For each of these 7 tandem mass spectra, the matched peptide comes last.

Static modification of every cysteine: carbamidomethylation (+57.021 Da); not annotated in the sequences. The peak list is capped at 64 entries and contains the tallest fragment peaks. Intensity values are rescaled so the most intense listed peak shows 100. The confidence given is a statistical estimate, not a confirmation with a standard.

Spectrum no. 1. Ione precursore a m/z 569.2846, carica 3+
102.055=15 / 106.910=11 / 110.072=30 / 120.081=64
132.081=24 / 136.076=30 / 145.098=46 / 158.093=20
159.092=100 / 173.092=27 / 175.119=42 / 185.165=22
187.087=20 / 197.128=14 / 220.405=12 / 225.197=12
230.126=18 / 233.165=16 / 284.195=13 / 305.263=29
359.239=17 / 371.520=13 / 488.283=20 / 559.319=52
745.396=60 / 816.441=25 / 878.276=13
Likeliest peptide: TADTTETAVAWAEAIR
ID confidence: 90%
Alternative assignments: none in contention
Bonds covered: 7 of 15
Residues whose order the peaks leave open: T1-A2, D3-V9, A14-I15
Fragment assignments:
- 102.055: imm E
- 145.098: a2
- 158.093: y1-17
- 159.092: imm W
- 173.092: b2
- 175.119: y1
- 359.239: y3
- 488.283: y4
- 559.319: y5
- 745.396: y6
- 816.441: y7

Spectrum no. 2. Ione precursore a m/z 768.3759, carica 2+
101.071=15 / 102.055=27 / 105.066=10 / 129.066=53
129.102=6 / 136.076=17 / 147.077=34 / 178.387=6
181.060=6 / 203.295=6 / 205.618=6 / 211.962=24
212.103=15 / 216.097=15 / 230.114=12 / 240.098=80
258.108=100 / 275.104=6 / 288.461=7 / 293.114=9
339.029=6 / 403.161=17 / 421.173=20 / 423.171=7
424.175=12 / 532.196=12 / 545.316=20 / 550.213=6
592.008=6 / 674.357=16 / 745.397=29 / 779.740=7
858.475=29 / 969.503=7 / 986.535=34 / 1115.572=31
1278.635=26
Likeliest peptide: EQYERLVDAQER
ID confidence: 85%
Alternative assignments: none in contention
Bonds covered: 3 of 11
Residues whose order the peaks leave open: E1-Q2, R5-R12
Fragment assignments:
- 101.071: imm Q
- 102.055: a1
- 136.076: imm Y
- 230.114: a2
- 240.098: b2-18
- 258.108: b2
- 275.104: internal-YE-18
- 293.114: internal-YE
- 403.161: b3-18
- 421.173: b3
- 532.196: b4-18
- 550.213: b4
- 969.503: y8-17
- 986.535: y8
- 1115.572: y9
- 1278.635: y10

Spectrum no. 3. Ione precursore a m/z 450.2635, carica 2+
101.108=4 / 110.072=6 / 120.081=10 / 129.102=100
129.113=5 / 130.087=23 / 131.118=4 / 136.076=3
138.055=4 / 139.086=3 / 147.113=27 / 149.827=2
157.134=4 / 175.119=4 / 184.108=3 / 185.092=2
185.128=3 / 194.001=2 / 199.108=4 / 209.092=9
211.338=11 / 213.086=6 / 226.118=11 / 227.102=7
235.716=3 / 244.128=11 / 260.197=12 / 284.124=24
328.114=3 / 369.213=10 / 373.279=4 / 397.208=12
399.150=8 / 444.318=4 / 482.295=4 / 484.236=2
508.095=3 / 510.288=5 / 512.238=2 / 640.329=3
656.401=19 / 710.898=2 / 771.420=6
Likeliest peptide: KDPDAILK
ID confidence: 99%
Alternative assignments: none in contention
Bonds covered: 6 of 7
Residues whose order the peaks leave open: P3-D4
Fragment assignments:
- 101.108: a1
- 129.102: y1-18
- 130.087: y1-17
- 147.113: y1
- 226.118: b2-18
- 227.102: b2-17
- 244.128: b2
- 260.197: y2
- 284.124: internal-PDA
- 328.114: internal-DPD
- 373.279: y3
- 397.208: internal-PDAI
- 399.150: internal-DPDA
- 444.318: y4
- 510.288: internal-PDAIL
- 640.329: b6
- 656.401: y6
- 771.420: y7

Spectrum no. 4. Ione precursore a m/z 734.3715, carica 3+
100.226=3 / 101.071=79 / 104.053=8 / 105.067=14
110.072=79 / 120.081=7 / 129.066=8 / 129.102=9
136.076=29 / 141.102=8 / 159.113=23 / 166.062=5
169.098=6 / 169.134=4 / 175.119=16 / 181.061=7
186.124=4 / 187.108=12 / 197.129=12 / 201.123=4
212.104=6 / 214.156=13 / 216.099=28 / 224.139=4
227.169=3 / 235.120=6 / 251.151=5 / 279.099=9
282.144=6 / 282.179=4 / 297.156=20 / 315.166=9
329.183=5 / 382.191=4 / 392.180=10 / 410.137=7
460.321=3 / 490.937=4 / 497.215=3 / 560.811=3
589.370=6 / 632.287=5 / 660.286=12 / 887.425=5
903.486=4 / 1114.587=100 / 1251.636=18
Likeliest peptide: VSQLYDMIHPNANETLTVR
ID confidence: 90%
Alternative assignments: none in contention
Bonds covered: 8 of 18
Residues whose order the peaks leave open: V1-S2, Y5-I8, P10-N11, A12-E14, T15-V18
Fragment assignments:
- 101.071: imm Q
- 104.053: imm M
- 110.072: imm H
- 136.076: imm Y
- 159.113: a2
- 169.098: b2-18
- 175.119: y1
- 187.108: b2
- 201.123: internal-TV
- 212.104: internal-PN
- 216.099: internal-SQ
- 235.120: internal-HP
- 251.151: internal-IH
- 279.099: internal-YD
- 297.156: b3-18
- 315.166: b3
- 329.183: internal-SQL
- 382.191: internal-MIH
- 392.180: internal-LYD
- 410.137: internal-YDM
- 497.215: internal-DMIH
- 589.370: y5
- 887.425: y15^2+
- 903.486: y8
- 1114.587: y10
- 1251.636: y11

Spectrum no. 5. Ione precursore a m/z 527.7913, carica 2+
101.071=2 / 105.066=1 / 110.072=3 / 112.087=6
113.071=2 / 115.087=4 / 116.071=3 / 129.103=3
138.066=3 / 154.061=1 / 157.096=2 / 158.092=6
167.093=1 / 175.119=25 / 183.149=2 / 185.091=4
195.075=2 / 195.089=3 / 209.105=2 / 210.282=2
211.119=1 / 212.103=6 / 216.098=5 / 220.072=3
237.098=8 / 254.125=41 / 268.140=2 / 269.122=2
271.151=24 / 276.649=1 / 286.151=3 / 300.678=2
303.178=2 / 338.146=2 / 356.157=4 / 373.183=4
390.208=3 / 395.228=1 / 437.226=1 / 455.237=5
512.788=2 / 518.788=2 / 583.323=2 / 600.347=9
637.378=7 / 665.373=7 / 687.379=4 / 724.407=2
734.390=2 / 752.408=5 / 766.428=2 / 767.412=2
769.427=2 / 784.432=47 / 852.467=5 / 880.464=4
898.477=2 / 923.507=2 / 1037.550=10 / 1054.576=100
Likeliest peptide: NRPSPISQR
ID confidence: 99%
Alternative assignments: none in contention
Bonds covered: 7 of 8
Residues whose order the peaks leave open: N1-R2
Fragment assignments:
- 101.071: imm Q
- 112.087: imm R-17
- 157.096: internal-PS-28
- 158.092: y1-17
- 175.119: y1
- 185.091: internal-PS
- 216.098: internal-SQ
- 254.125: b2-17
- 271.151: b2
- 276.649: b5^2+
- 286.151: y2-17
- 300.678: y5^2+
- 303.178: y2
- 373.183: y3-17
- 390.208: y3
- 395.228: internal-PSPI
- 437.226: b4-18
- 455.237: b4
- 518.788: precursor-18^2+
- 583.323: y5-17
- 600.347: y5
- 637.378: a6
- 665.373: b6
- 687.379: y6
- 724.407: a7
- 734.390: b7-18
- 752.408: b7
- 766.428: y7-18
- 767.412: y7-17
- 784.432: y7
- 852.467: a8
- 880.464: b8
- 923.507: y8-17
- 1054.576: precursor

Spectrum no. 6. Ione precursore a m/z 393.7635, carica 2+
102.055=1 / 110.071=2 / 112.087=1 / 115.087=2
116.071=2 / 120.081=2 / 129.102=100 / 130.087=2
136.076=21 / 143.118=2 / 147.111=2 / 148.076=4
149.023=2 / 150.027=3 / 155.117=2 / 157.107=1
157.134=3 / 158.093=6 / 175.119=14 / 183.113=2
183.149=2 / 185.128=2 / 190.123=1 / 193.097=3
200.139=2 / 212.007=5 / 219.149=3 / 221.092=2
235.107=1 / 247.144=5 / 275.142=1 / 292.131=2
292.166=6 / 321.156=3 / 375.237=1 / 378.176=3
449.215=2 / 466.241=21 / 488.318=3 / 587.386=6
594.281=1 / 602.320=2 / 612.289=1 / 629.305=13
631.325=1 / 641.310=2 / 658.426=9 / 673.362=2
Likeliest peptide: KAVISLR
ID confidence: 99%
Alternative assignments: none in contention
Bonds covered: 5 of 6
Residues whose order the peaks leave open: S5-L6
Fragment assignments:
- 112.087: imm R-17
- 157.107: y1-18
- 158.093: y1-17
- 175.119: y1
- 183.113: b2-17
- 200.139: b2
- 375.237: y3
- 488.318: y4
- 587.386: y5
- 658.426: y6

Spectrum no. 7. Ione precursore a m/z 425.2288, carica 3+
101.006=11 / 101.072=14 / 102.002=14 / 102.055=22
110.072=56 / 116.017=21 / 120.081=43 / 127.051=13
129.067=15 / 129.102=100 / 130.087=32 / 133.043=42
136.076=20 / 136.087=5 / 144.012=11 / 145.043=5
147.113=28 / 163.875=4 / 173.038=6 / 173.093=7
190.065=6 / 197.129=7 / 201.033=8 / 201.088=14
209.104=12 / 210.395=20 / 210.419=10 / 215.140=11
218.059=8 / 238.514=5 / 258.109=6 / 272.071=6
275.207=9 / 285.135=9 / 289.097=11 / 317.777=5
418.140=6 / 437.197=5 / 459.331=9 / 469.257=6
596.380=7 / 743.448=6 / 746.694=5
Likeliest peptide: CGAEIFHALKK
ID confidence: 99%
Alternative assignments: none in contention
Bonds covered: 8 of 10
Residues whose order the peaks leave open: C1-G2, A8-L9
Fragment assignments:
- 102.055: imm E
- 110.072: imm H
- 120.081: imm F
- 129.102: y1-18
- 130.087: y1-17
- 133.043: a1
- 147.113: y1
- 190.065: a2
- 218.059: b2
- 258.109: internal-GAE
- 275.207: y2
- 289.097: b3
- 418.140: b4
- 459.331: y4
- 469.257: internal-IFHA
- 596.380: y5
- 743.448: y6

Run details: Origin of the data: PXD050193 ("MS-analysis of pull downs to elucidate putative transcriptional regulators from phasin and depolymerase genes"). The sample under study is from Cupriavidus necator H16. Promoter pull-down assays with crude protein extracts of a Ralstonia eutropha (Cupriavidus necator) H16-derived PHA copolymer-producing strain were used to find putative transcriptional regulators of the phasin gene phaP1 and the depolymerase genes phaZ3 and phaZ5. Extracts came from the growth phase (24 h, basal PHA) and the PHA-accumulation phase (72 h) on canola oil. Biotinylated promoter DNA on streptavidin magnetic beads pulled down proteins from French-press lysates. Eluates were separated by SDS-PAGE, then in-gel reduced, alkylated and trypsin-digested, and desalted on C18 StageTips. Analysis used a 50 cm C18 nanoLC column on a Q Exactive HF, DDA top10 HCD. Digest: trypsin. Acquisition instrument: Q Exactive HF. Note that fragments of known charge are reported as if singly charged.